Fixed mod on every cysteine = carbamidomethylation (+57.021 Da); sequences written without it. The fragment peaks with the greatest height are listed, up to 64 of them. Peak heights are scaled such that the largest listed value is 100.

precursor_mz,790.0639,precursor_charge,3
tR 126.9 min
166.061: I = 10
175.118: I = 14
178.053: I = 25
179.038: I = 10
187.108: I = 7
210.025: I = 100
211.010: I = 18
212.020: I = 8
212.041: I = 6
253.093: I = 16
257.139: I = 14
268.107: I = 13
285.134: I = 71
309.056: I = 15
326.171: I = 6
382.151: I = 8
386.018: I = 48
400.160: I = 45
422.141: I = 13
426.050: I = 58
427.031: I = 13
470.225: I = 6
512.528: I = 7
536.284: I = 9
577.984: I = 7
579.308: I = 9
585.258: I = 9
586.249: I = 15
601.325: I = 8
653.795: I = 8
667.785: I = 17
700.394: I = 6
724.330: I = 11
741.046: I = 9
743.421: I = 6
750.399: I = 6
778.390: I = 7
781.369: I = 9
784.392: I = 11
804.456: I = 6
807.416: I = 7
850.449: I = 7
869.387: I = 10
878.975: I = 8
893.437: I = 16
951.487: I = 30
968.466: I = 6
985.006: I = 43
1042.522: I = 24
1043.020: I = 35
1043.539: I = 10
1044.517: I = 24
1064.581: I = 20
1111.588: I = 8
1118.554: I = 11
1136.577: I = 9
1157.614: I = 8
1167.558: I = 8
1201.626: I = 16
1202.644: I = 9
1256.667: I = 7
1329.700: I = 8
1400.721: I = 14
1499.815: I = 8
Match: FHDPDSAVVAQHLTNTVFVDR [0.99]
Mods: none; Monoisotopic mass: 2367.1608 Da; Error: +3.8 ppm; Bond coverage: 12 of 20; Precursor neutral mass: 2367.170 Da; Order not shown by the fragments: F1-H2, P4-D5, S6-V8, N15-V17, F18-D20
Interpreted peaks: {"175.118": "y1", "257.139": "a2", "285.134": "b2", "382.151": "b3-H2O", "400.160": "b3", "470.225": "internal PDSAV", "536.284": "y4", "601.325": "y10^2", "750.399": "y13^2", "784.392": "p-NH3^3", "850.449": "y7", "869.387": "b8", "878.975": "y16^2", "951.487": "y8", "968.466": "b9", "985.006": "y18^2", "1042.522": "y19^2", "1043.020": "y19^2 isotope", "1064.581": "y9", "1167.558": "b11", "1201.626": "y10", "1329.700": "y11", "1400.721": "y12", "1499.815": "y13"}
Likely co-fragmented peptide: AVEHLDDLPGALSELSDLHAHK (3+), giving y7 807.416, b8 893.437, b11 1118.554, y10 1136.577

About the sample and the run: Species listed for the study: Homo sapiens and Mus musculus. Protein cleavage by trypsin. Data acquired on Q Exactive.